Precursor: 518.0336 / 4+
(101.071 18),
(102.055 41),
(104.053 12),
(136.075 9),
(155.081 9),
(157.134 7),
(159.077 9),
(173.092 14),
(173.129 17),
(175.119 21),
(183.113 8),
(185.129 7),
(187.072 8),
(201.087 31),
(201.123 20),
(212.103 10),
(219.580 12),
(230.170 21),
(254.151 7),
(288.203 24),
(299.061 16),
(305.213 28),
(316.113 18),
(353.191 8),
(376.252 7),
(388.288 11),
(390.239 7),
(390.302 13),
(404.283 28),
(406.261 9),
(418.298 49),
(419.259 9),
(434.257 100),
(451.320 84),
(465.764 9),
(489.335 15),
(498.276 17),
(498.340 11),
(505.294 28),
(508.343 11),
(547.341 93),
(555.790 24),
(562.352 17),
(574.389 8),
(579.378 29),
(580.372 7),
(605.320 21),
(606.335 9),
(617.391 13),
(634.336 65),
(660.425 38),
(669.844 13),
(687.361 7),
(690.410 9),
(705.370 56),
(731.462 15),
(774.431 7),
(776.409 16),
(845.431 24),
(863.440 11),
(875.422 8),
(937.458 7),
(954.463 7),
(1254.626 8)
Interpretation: [TMTpro]-EAEAASLAEDAQQK[TMTpro]
Posterior probability: 90%
PTMs: a TMTpro tag on the N-terminus and a TMTpro tag on K14
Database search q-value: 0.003
Stretches of unproven order: L7-Q12
Peak identities:
434.257: b(1)
451.320: y(1)
634.336: b(3)
705.370: b(4)
102.055: E immonium
579.378: y(2)
305.213: tag ion
505.294: b(2)
845.431: b(6)-H2O
316.113: internal AED
101.071: Q immonium
562.352: y(2)-NH3
776.409: b(5)
863.440: b(6)
690.410: y(3)-NH3
406.261: a(1)
606.335: a(3)
687.361: b(4)-H2O

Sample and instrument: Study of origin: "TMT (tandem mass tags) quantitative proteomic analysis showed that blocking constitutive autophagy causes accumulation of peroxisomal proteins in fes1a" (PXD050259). The biological material was derived from Arabidopsis thaliana. Experimental condition: material: seedlings; medium: MS solid medium. Digestion of the proteins employed trypsin. Instrument: Q Exactive HF (fragmentation by HCD).